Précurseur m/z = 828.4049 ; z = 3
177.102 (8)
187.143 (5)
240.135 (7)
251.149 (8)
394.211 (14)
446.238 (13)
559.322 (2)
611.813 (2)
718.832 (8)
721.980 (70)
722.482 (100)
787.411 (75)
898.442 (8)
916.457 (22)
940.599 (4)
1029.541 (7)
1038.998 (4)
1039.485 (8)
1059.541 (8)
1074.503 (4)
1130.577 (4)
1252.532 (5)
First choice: AGTGMELKEGMTFTIEPMINQGK
Conf.: 0.90
Mods: none
Chemical formula: C106H175N27O35S3
Calculated monoisotopic mass: 2482.1906 Da
Mass error: +0.9 ppm
Explained intensity: 40%
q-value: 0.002
Protein: Methionine aminopeptidase (map, Q88MI1)
Protein positions: 188-210
Organism: Pseudomonas putida
Peak annotations:
446.238  y4
559.322  y5
787.411  y7
394.211  y7(2+)
916.457  y8
1029.541  y9
1130.577  y10
898.442  y8-H2O
718.832  b14-H2O(2+)

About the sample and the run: The sample material stems from Pseudomonas putida KT2440. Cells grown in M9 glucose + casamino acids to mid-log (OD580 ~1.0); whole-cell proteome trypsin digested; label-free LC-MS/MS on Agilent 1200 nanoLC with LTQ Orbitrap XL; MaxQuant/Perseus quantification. Sample details: strain: PaW85 (KT2440 isogenic); material: whole cells; genotype: truA deletion; medium: M9 glucose + casamino acids; time: mid-log phase. The enzyme used for digestion was trypsin. Data were collected on LTQ Orbitrap XL.